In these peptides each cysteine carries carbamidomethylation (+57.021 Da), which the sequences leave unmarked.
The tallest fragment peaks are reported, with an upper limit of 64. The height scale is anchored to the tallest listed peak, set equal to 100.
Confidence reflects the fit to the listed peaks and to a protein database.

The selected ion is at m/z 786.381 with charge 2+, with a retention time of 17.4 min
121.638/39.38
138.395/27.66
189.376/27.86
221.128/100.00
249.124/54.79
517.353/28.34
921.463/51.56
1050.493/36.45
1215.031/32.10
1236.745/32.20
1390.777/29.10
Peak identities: 921.46: y9; 1050.49: y10 +E; 249.12: b2 +TF; 221.13: a2
Best hit: TFTTAETTTNANTAK [60%]

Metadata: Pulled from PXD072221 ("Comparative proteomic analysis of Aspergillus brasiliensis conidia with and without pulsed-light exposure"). Organism of origin: Aspergillus brasiliensis CBS 101740. The digestion used trypsin. Spectra from Q Exactive HF.